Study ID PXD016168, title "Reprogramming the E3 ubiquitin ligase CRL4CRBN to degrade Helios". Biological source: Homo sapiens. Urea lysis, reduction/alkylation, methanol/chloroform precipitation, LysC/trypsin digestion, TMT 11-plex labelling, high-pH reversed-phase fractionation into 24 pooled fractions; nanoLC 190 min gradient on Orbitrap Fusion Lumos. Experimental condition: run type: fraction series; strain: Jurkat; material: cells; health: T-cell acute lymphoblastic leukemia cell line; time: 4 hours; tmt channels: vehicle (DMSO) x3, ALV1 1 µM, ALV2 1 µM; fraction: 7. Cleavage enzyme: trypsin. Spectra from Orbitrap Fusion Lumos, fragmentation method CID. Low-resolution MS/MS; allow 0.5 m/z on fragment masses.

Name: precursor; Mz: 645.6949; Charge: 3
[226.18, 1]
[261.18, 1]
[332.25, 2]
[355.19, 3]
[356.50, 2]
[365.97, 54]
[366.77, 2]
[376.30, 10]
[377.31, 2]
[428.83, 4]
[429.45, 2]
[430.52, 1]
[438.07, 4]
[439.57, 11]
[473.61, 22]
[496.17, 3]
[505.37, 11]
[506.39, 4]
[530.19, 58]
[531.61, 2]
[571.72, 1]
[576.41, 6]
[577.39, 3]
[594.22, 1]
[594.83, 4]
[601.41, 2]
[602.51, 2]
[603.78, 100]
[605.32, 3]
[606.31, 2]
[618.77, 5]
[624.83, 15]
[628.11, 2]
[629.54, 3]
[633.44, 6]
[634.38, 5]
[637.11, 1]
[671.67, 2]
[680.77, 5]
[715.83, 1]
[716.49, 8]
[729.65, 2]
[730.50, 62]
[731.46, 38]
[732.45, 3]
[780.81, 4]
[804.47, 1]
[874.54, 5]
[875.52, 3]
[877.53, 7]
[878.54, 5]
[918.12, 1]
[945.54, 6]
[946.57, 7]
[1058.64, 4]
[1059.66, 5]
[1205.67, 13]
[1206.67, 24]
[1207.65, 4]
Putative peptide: [TMT6plex]-EVFPTAALM[Oxidation]PGAEK[TMT6plex] - confident
Elemental formula: C82[13C]8H145N17[15N]2O25S; Calculated mass: 1934.0589 Da; Precursor mass error: +2.1 ppm; Bond coverage: 9 of 13; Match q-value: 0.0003; Residues the ladder does not order: E1-F3, P4-A6
Explained peaks:
603.78: b9²⁺
730.50: y5
530.19: b8²⁺
365.97: y5²⁺
731.46: y5 isotope
473.61: b7²⁺
1205.67: b9
439.57: y6²⁺
505.37: y2
376.30: y1
877.53: y6
945.54: b7
633.44: y4
576.41: y3
878.54: y6 isotope
874.54: b6
1058.64: b8
506.39: y2 isotope
605.32: b3
875.52: b6 isotope
531.61: y8²⁺
377.31: y1 isotope
606.31: b3 isotope